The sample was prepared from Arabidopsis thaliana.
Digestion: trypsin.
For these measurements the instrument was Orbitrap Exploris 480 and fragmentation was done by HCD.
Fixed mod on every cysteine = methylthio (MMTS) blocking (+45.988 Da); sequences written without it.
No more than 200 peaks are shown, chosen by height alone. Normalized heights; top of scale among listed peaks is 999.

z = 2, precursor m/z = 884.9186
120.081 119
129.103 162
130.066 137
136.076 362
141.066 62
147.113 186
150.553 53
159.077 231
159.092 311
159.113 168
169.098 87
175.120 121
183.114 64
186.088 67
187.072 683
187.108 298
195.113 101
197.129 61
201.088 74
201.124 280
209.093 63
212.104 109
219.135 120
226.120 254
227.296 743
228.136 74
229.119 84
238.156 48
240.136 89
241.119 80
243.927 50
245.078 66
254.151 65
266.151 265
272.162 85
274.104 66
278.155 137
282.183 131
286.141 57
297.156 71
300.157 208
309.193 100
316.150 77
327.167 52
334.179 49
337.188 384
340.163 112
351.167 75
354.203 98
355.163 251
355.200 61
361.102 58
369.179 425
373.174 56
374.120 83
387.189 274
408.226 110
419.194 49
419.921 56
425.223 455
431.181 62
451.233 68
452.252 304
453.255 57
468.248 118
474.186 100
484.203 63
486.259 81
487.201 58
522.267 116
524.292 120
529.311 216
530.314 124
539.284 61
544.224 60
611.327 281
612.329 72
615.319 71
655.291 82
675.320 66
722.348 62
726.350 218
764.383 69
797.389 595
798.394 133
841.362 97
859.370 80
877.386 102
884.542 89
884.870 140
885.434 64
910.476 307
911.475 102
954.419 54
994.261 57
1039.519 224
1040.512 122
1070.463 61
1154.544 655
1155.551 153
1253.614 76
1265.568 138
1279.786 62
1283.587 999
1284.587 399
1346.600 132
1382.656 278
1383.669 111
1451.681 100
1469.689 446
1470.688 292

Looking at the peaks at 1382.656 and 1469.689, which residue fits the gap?
Observed difference: 87.033. Matching residue: serine (S). Residue mass: 87.032.

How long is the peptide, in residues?
16 residues in total.

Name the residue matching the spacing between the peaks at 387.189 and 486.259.
The gap equals 99.070 and corresponds to valine (V), which has a residue mass of 99.068.

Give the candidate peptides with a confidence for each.
* GEISVEDEIADSVFMK (99%)

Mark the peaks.
m/z 120.081: imm F
m/z 129.103: y1-H2O
m/z 147.113: y1
m/z 159.077: a2
m/z 159.113: internal SV-CO
m/z 169.098: internal SV-H2O
m/z 183.114: internal IS-H2O
m/z 187.072: b2
m/z 187.108: internal SV
m/z 201.124: internal IS
m/z 229.119: internal VE
m/z 245.078: internal ED
m/z 272.162: a3
m/z 274.104: internal ADS
m/z 278.155: y2
m/z 300.157: b3
m/z 316.150: internal SVE
m/z 334.179: internal SVF
m/z 369.179: b4-H2O
m/z 373.174: internal ADSV
m/z 374.120: internal EDE
m/z 387.189: b4
m/z 425.223: y3
m/z 431.181: internal SVED
m/z 468.248: b5-H2O
m/z 486.259: b5
m/z 524.292: y4
m/z 611.327: y5
m/z 612.329: y5 isotope
m/z 726.350: y6
m/z 797.389: y7
m/z 798.394: y7 isotope
m/z 841.362: b8-H2O
m/z 859.370: b8
m/z 910.476: y8
m/z 911.475: y8 isotope
m/z 1039.519: y9
m/z 1154.544: y10
m/z 1155.551: y10 isotope
m/z 1265.568: y11-H2O
m/z 1283.587: y11
m/z 1284.587: y11 isotope
m/z 1382.656: y12
m/z 1383.669: y12 isotope
m/z 1451.681: y13-H2O
m/z 1469.689: y13
m/z 1470.688: y13 isotope

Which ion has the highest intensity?
Peak at m/z 1283.587, assigned y11: the last 11 residues (EDEIADSVFMK), charge 1+.

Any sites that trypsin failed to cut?
Zero missed sites.